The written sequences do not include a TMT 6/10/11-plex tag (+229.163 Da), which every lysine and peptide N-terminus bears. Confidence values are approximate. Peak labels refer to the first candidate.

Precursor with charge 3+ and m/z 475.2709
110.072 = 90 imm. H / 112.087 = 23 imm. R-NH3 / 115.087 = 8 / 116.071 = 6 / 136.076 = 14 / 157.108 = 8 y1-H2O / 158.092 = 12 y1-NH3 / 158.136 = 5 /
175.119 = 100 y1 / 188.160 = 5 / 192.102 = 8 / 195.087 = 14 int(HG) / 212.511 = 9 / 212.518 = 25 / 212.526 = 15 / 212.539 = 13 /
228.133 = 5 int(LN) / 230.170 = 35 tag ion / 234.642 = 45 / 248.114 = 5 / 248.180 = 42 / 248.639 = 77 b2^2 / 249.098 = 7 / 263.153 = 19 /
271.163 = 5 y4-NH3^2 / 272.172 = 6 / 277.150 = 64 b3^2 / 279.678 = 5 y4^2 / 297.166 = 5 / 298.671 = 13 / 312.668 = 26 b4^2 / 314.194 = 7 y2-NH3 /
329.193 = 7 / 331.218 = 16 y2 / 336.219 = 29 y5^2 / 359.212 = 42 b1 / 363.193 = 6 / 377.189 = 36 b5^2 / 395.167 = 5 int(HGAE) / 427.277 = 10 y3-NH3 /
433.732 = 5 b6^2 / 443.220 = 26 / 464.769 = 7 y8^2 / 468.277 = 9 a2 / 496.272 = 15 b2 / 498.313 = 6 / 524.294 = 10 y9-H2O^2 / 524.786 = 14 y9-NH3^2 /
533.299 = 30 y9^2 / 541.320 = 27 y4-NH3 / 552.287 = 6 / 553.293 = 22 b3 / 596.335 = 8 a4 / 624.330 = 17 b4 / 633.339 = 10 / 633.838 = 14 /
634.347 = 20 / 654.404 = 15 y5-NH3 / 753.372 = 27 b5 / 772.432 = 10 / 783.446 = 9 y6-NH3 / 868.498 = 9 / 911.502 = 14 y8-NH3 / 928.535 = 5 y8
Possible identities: {"EHGAELNLRR": "high"}
Modifications: only the fixed ones
Formula: C57[13C]4H103N20[15N]O18
Error: +1.0 ppm
Matched intensity: 70%
Bonds covered: 8 of 9
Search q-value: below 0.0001
Measured neutral mass: 1422.791 Da
Order taken from the database: N7-L8

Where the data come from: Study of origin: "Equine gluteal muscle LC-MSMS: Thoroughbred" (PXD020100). Taxon: Equus caballus. Experimental condition: strain: Thoroughbred; material: gluteus medius muscle; mixed groups: 5 RER-susceptible and 5 control horses in one TMT11 multiplex. Enzymatic digestion was performed using trypsin. Instrument | Q Exactive HF.